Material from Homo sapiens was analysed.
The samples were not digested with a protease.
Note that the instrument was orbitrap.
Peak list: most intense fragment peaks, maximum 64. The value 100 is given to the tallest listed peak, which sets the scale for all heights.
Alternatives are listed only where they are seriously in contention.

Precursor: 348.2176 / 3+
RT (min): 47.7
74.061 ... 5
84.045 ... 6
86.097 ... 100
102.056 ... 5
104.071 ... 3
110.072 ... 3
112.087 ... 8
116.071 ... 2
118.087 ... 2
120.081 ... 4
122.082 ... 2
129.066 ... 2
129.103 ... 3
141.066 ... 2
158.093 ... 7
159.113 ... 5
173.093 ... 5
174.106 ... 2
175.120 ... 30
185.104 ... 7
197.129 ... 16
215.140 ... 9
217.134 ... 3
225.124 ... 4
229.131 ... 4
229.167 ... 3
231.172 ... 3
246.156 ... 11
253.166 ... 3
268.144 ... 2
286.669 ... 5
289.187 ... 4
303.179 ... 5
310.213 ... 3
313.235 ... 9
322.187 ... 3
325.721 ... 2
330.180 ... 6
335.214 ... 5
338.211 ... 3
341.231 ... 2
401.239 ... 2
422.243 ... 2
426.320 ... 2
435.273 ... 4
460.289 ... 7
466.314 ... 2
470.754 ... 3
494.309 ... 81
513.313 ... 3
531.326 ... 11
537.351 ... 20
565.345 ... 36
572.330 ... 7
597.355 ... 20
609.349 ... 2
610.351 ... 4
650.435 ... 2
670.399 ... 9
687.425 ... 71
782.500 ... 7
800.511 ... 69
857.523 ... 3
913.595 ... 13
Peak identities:
m/z 74.061: imm. T
m/z 84.045: imm. E-H2O
m/z 86.097: imm. L/I
m/z 102.056: a(1)
m/z 112.087: imm. R-NH3
m/z 158.093: y(1)-NH3
m/z 173.093: int. TA
m/z 174.106: y(3)++
m/z 175.120: y(1)
m/z 215.140: a(2)
m/z 225.124: b(2)-H2O
m/z 229.131: y(2)-NH3
m/z 246.156: y(2)
m/z 330.180: y(3)-NH3
m/z 335.214: y(6)-H2O++
m/z 338.211: b(3)-H2O
m/z 341.231: int. IRA
m/z 460.289: y(4)
m/z 494.309: b(4)-H2O
m/z 513.313: y(5)-H2O
m/z 531.326: y(5)
m/z 565.345: b(5)-H2O
m/z 670.399: y(6)-NH3
m/z 687.425: y(6)
m/z 782.500: y(7)-H2O
m/z 800.511: y(7)
m/z 913.595: y(8)
Top hit: ELIRAITAR
Est. probability: 99%
Next best: none close
Modifications: none
Elemental formula: C45H83N15O13
Precursor mass error: +1.4 ppm
Matched intensity: 75%
Protein's organism: Homo sapiens
Residues the ladder does not order: none